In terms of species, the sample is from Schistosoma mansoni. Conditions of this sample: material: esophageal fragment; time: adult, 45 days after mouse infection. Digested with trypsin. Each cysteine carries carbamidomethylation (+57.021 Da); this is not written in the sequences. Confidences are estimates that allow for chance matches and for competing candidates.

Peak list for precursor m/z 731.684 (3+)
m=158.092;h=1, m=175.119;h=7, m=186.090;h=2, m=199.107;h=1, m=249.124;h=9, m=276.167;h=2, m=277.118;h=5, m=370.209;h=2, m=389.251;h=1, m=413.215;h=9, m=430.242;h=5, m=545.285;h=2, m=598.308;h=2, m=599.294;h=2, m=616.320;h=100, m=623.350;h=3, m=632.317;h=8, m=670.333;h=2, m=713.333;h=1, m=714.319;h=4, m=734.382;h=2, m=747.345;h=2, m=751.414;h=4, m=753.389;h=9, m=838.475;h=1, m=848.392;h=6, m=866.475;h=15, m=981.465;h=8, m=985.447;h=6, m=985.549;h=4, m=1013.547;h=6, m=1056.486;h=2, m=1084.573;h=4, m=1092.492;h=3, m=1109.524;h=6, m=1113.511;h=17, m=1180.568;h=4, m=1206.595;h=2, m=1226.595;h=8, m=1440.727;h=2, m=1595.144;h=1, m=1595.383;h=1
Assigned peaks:
| m/z | ion |
|---|---|
| 175.119 | y(1) +R |
| 545.285 | y(4) +PCL |
| 632.317 | y(5) +S |
| 747.345 | y(6) +D |
| 848.392 | y(7) +T |
| 985.447 | y(8) +H |
| 1056.486 | y(9) +A |
| 1113.511 | y(10) +G |
| 1226.595 | y(11) +L |
| 670.333 | y(12)++ +L |
| 1440.727 | y(13) +T |
| 277.118 | b(2) +FE |
| 158.092 | y(1)-NH3 |
| 249.124 | a(2) |
Assignment: FETGNGFTLLGAHTDSPCLR 0.99
PTMs: only the fixed ones; Elemental formula: C95H145N27O31S; Share of listed intensity explained: 27%; Backbone bonds with an ion: 12 of 19; Neutral mass: 2192.030 Da; Residues whose order the peaks leave open: F1-E2, T3-F7, P17-L19
Apparently also in the isolation window: AAVREPELFAQDDQSFLTR, charge 3, m/z 731.71; its peaks: y(2) 276.167, y(3) 389.251, y(5) 623.350, y(6) 751.414, b(7) 753.389, b(8) 866.475, y(8) 981.465, b(9) 1013.547, b(10) 1084.573, y(9) 1109.524